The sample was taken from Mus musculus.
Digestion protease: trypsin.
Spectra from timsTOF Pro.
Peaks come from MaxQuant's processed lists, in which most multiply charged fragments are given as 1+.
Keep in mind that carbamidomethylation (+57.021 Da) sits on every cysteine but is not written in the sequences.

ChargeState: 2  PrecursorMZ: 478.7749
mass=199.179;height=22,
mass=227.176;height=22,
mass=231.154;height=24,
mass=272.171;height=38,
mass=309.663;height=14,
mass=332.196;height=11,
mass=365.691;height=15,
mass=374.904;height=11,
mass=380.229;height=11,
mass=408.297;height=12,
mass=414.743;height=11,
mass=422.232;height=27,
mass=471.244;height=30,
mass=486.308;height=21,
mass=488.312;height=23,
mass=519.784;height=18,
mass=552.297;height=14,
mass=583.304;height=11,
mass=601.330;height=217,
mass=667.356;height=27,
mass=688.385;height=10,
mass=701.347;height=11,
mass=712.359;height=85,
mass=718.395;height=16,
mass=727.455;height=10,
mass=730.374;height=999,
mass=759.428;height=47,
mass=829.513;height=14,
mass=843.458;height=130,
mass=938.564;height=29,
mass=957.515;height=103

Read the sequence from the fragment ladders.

Precursor at m/z 478.7749 and 2+, hence neutral mass 955.535 Da.

y series, read from the C-terminus, starting from water plus a proton (19.018):
y2 272.171: +253.153 = maybe P + R; order not shown
y ion 486.308: +214.137 = maybe L/I + T; order not shown
y ion 601.330: +115.022 = D
y ion 730.374: +129.044 = E
y ion 843.458: +113.084 = L/I
Subtracting the last y ion from MH+: 113.08 = L/I

b ions, from the N-terminus, starting at a proton (1.007):
b2 227.176: +226.169 = tentatively L/I + L/I
b4 471.244: +244.068 = maybe D + E; order not shown
Last b ion to MH+ minus water: 467.29 = an unresolved gap

Together the steps give LLED[gap 214.137][gap 253.153], with each open stretch written as its mass. Mass does not tell L from I, so L stands for either.

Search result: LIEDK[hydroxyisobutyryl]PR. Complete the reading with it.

214.137: K[hydroxyisobutyryl], 214.132 by calculation
253.153: PR, 253.154 by calculation
The whole peptide comes to 955.534 Da, against 955.535 measured.

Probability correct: 90%
Labelled peaks:
199.179,a2
227.176,b2
272.171,y2
365.691,y5++
422.232,y6++
471.244,b4
486.308,y3
601.330,y4
712.359,y5-H2O
730.374,y5
843.458,y6